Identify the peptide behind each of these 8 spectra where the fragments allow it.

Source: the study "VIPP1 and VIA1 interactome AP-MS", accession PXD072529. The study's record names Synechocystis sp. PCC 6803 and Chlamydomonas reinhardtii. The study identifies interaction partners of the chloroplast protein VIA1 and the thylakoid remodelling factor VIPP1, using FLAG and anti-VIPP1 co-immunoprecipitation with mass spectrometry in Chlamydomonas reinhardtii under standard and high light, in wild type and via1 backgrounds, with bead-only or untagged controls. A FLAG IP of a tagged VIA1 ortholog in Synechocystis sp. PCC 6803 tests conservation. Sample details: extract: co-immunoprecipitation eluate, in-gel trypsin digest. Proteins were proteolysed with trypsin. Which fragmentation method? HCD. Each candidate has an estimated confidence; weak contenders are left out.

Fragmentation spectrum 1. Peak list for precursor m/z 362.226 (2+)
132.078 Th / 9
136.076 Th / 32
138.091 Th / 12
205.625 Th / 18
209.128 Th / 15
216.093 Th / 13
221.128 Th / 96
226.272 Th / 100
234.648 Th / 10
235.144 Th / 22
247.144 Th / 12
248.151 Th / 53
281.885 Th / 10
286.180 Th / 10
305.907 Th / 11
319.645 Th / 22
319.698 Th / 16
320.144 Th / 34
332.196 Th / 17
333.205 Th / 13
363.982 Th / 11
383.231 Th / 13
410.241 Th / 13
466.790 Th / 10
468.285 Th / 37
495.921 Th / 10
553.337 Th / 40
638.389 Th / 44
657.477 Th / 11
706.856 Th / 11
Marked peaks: -
Top candidate: unidentified

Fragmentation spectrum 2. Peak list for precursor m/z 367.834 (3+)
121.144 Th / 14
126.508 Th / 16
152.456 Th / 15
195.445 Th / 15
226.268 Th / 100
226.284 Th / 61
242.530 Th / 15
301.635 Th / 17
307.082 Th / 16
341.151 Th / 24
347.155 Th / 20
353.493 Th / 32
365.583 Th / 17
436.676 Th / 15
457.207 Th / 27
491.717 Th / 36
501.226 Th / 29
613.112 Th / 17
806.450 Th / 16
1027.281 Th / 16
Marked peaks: -
Top candidate: unidentified

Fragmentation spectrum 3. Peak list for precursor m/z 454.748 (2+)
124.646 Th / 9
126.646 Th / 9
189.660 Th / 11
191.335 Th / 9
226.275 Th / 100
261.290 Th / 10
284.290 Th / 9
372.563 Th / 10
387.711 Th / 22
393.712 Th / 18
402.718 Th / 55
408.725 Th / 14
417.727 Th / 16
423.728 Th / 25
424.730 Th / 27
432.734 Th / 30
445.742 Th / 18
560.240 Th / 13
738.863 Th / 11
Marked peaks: -
Top candidate: no peptide assigned

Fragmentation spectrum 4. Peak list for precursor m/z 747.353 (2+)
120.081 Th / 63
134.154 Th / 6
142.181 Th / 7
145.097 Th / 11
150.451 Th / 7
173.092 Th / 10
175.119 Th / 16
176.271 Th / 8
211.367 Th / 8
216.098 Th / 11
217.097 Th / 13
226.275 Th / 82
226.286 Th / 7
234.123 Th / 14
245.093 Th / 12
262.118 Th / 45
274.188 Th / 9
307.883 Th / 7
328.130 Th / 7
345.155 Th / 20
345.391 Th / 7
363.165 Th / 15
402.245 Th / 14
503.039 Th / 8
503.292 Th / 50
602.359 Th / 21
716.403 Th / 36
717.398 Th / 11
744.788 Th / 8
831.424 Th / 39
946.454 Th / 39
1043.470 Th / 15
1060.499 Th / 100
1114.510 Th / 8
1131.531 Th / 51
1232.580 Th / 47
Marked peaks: -
Top candidate: unknown

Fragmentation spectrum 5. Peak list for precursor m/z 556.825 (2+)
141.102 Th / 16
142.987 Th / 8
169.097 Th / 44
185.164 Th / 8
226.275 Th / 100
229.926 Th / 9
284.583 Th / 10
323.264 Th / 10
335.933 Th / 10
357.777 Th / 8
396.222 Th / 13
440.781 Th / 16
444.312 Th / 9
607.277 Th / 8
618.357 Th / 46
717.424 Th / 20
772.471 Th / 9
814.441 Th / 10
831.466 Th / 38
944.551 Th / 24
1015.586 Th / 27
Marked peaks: -
Top candidate: no confident match

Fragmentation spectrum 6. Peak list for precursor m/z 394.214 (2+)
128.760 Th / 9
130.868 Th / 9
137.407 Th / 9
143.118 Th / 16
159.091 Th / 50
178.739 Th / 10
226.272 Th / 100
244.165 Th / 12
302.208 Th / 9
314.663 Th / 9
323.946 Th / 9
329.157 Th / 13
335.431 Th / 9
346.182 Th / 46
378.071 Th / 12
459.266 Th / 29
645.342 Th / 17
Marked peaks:
  346.182 y4
  459.266 y5 +L
  645.342 y6 +W
  329.157 b3 +AAW
  314.663 y6-NH3(2+)
  159.091 Imm-W
Top candidate: AAWLGGGR
Confidence in the match: 80%

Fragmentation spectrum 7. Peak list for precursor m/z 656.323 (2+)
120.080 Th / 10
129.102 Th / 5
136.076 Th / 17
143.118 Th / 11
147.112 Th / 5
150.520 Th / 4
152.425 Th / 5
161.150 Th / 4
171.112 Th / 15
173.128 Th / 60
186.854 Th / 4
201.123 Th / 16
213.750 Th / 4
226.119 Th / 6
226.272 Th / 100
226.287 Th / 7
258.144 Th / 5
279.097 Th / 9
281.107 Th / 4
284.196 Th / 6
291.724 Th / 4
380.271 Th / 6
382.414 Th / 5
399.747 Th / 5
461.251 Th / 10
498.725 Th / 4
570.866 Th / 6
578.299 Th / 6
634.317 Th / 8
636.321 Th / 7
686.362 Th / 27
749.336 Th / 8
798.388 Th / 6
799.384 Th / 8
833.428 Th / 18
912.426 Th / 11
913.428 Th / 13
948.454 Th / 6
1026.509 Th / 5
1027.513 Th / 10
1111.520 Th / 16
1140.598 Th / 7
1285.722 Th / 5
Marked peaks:
  147.112 y1 +K
  461.251 y3 +WQ
  686.362 y5 +PQ
  833.428 y6 +F
  948.454 y7 +D
  1111.520 y8 +Y
  201.123 b2 +TV
  129.102 y1-H2O
  258.144 y2-NH3
  173.128 a2
  120.080 Imm-F
  136.076 Imm-Y
Top candidate: TVYDFPQWQK
Confidence in the match: 95%
Intensity explained: 40%; Residues whose order the peaks leave open: T1-V2, P6-Q7, W8-Q9

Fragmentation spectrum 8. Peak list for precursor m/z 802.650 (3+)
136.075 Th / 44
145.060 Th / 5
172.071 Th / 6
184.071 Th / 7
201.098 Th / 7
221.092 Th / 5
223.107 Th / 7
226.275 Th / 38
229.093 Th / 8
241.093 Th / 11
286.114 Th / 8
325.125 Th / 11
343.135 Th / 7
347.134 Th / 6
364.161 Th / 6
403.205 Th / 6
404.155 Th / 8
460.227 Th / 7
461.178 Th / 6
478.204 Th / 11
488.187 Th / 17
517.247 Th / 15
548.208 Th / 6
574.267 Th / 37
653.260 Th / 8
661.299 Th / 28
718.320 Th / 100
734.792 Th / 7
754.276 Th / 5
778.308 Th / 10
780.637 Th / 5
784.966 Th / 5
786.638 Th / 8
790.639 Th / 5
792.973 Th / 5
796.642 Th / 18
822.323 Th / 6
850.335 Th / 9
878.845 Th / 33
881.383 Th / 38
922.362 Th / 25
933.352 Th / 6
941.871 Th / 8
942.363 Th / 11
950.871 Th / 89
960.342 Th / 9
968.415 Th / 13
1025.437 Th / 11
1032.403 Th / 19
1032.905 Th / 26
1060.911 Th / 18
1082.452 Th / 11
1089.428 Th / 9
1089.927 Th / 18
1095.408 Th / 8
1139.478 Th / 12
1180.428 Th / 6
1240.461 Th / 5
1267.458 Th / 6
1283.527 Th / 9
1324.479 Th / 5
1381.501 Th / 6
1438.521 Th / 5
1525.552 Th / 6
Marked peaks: -
Top candidate: unidentified